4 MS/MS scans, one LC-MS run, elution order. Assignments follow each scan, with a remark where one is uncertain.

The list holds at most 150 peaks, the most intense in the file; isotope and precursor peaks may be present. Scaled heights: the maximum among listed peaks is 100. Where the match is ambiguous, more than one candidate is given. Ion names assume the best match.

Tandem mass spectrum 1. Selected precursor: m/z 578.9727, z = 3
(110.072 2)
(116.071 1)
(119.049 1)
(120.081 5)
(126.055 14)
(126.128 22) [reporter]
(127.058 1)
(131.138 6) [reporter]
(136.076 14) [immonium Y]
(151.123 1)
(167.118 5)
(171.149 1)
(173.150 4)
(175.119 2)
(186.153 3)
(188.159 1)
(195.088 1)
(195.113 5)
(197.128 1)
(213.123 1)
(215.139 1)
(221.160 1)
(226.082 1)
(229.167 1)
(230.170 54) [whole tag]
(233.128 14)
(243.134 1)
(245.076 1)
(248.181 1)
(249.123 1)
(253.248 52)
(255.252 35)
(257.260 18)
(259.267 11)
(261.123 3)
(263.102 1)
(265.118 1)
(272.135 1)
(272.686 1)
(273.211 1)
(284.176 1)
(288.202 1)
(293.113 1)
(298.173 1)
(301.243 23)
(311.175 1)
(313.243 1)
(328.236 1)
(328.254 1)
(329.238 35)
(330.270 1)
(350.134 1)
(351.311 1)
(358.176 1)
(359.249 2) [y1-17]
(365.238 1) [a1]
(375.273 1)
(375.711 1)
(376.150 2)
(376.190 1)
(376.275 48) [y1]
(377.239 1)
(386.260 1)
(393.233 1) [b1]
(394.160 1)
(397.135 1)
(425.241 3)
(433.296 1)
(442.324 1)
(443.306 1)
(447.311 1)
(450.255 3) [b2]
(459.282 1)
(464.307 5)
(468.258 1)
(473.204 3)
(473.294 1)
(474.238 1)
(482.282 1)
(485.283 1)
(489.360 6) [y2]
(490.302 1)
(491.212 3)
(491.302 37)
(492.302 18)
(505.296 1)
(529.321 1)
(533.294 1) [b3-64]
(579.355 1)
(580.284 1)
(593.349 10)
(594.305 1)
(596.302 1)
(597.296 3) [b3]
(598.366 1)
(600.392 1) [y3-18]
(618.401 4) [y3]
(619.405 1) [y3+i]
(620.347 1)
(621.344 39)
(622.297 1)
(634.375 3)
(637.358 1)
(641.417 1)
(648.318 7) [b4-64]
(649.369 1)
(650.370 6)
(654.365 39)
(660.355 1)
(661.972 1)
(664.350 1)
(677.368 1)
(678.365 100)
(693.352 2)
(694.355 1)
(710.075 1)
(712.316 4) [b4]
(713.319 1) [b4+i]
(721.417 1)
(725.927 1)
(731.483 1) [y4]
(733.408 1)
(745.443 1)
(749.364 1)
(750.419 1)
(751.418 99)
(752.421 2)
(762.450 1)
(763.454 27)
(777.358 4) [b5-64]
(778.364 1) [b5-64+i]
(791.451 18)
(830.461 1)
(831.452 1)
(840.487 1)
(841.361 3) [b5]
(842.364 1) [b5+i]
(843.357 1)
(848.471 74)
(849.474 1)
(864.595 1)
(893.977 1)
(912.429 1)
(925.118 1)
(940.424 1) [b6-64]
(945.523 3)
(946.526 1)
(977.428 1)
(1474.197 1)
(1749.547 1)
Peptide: (+229.16)-YGM(+15.99)DEYLEIK(+229.16) (confidence 0.90)
Looks chimeric with: (+229.16)-VYEGIPPPYDK(+229.16) [z=3] - 491.302 y2, 492.302 b2, 621.344 b3, 654.365 y3, 678.365 b4, 751.418 y4, 791.451 b5, 848.471 y5, 945.523 y6

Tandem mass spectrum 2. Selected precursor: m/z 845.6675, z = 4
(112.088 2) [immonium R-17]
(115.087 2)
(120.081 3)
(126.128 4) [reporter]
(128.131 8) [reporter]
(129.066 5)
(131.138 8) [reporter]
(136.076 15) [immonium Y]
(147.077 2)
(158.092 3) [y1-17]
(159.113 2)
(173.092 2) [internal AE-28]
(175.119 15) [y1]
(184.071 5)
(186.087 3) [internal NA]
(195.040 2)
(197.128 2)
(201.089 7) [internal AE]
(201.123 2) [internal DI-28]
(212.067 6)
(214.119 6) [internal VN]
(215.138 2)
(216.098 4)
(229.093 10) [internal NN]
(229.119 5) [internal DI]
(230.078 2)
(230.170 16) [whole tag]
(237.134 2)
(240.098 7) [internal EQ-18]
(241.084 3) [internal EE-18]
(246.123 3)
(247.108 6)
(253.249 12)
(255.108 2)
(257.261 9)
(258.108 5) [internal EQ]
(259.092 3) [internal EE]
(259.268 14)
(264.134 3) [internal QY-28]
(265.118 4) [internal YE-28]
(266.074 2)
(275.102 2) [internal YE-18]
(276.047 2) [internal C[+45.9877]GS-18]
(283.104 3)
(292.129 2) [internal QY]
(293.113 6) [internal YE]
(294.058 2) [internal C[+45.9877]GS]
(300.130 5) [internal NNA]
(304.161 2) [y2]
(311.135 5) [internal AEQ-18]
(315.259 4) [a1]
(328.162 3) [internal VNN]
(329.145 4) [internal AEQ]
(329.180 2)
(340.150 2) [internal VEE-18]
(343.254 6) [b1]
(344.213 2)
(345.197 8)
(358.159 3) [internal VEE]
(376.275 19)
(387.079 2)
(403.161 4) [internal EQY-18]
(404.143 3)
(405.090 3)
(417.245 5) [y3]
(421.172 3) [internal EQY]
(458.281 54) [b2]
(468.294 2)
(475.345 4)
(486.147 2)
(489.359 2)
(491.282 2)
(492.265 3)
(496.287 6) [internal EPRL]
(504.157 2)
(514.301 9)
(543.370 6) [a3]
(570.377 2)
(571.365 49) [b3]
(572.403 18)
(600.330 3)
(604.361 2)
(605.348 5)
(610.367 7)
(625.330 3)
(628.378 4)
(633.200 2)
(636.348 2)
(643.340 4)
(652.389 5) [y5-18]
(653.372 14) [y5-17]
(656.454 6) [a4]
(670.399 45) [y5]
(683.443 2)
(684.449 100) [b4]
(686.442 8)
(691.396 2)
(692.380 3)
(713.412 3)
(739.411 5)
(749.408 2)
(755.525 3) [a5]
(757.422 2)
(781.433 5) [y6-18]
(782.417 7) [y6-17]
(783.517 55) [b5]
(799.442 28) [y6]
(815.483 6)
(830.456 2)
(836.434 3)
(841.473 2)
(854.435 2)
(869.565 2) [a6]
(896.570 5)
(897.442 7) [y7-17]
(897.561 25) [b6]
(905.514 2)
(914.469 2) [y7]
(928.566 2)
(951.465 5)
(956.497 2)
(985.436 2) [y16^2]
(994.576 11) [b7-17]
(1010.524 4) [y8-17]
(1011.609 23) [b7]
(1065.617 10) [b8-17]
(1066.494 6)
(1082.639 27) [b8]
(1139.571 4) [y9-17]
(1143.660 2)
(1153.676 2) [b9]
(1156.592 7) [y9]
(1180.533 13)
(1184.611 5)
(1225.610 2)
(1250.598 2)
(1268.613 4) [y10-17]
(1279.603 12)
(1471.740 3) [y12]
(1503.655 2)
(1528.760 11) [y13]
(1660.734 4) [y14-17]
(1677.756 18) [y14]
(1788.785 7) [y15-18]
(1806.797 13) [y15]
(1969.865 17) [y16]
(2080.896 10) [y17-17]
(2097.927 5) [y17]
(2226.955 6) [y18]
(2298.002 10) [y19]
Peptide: [+229.1629]-IDILVNNAAEQYEC[+45.9877]GSVEEIDEPRLER (confidence 0.90)

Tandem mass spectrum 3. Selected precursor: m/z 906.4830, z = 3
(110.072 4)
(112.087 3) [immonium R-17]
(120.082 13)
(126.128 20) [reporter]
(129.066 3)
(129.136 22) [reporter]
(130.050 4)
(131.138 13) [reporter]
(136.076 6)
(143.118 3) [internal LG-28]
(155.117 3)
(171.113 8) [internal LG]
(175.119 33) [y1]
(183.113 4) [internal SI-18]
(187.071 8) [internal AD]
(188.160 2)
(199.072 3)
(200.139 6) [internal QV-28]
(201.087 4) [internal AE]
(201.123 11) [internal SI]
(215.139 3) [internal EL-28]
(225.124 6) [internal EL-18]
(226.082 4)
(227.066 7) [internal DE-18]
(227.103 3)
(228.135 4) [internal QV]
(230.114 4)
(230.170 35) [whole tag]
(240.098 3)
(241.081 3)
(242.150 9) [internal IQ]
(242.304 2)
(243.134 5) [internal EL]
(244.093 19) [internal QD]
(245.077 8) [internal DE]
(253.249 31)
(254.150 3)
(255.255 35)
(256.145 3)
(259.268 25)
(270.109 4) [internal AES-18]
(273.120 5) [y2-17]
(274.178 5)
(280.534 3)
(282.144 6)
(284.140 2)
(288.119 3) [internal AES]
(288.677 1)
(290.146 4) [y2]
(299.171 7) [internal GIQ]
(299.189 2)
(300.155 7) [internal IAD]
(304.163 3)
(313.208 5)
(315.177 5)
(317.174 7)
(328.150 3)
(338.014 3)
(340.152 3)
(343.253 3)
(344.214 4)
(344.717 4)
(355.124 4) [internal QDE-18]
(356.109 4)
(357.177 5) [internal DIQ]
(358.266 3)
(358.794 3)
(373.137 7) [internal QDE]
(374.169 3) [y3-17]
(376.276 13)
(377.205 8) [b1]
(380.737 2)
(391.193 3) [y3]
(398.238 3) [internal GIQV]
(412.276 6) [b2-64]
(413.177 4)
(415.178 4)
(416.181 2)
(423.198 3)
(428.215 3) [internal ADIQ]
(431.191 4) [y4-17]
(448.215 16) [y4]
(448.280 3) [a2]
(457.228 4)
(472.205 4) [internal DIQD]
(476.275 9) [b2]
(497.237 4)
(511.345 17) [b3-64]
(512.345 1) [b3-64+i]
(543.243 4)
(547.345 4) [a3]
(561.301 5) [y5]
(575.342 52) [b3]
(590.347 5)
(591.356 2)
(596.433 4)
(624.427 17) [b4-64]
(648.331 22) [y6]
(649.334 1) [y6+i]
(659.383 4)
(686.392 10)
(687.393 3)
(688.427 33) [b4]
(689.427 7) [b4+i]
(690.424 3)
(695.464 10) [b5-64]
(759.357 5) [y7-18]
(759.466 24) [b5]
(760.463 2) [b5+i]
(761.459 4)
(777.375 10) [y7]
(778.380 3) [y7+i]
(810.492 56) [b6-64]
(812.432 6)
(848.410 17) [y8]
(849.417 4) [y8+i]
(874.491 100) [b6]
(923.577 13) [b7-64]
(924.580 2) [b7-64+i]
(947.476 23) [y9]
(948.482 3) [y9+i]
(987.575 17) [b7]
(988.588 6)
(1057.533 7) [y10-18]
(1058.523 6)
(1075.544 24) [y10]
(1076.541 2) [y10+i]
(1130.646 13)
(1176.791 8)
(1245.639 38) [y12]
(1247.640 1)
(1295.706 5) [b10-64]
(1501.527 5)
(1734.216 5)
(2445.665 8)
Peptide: (+229.16)-M(+15.99)VVIADIQDELGIQVAESIGTDR (confidence 0.99)

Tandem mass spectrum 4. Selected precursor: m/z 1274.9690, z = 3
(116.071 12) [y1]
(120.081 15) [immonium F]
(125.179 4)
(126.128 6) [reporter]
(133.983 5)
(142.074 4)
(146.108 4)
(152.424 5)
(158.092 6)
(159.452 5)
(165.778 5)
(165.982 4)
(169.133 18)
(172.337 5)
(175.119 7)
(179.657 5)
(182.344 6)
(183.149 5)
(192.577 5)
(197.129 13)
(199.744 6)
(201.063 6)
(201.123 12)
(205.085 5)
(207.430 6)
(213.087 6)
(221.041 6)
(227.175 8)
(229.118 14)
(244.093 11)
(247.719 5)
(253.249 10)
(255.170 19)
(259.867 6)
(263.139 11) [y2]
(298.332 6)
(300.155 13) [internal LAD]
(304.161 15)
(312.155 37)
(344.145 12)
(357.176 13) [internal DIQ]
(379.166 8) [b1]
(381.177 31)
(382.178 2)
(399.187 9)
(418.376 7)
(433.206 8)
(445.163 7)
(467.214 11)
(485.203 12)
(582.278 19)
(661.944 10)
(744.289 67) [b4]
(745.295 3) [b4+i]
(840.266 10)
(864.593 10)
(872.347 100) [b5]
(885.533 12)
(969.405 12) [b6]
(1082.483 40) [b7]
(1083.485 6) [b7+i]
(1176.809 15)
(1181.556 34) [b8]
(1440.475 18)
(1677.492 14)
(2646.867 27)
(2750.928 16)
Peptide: [+229.1629]-C[+45.9877]YSDQPLVIQGAGAGNDTTAAGVLADIVDIQDLFP (confidence 0.60) / something else (confidence 0.40)

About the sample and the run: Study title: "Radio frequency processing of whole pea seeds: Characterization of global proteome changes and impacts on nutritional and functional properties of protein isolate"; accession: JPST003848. Sample: Lathyrus oleraceus subsp. oleraceus. Yellow pea seeds were treated with radio frequency processing and the protein isolate was analysed by TMT-labelled global proteomics. Runs are fractions of two TMT plexes; the mixed conditions are labelled within each run. Sample conditions: material: seed protein isolate. Cleavage enzyme: trypsin. MS instrument: Q Exactive.